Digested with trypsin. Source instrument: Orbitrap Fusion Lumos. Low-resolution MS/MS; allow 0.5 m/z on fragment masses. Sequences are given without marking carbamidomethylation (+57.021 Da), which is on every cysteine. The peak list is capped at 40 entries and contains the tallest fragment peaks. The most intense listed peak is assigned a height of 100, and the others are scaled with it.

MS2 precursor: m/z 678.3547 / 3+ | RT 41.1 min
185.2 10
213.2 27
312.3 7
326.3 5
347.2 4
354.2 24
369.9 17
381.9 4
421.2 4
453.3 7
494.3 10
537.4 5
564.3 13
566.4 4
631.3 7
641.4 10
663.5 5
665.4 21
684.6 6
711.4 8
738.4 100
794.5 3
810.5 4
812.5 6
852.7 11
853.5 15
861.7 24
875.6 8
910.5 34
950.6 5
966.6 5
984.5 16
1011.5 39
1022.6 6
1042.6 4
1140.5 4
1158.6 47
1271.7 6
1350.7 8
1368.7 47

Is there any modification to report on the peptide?
The answer is no.

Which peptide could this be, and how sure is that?
VLVPGAQPLFTGDPFFGDR 99%

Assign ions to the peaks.
y6 738.4, y10 1158.6, y12 1368.7, y9 1011.5, y8 910.5, b2 213.2, y16^2 861.7, b7 665.4, y6^2 369.9, y7 853.5, y16-H2O^2 852.7, y5 641.4, a2 185.2, y4 494.3, y12-H2O 1350.7, b9 875.6, b3 312.3, y11 1271.7, b10 1022.6, b6 537.4, y10-H2O 1140.5, b8^2 381.9, y3 347.2

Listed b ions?
b2, b3, b6, b7, b8, b9 and b10.

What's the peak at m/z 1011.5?
m/z: 1011.5 | Ion: y9 | Description: the last 9 residues (TGDPFFGDR), charge 1+

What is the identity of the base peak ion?
Identity of m/z 738.4: y6 - the last 6 residues (PFFGDR), charge 1+.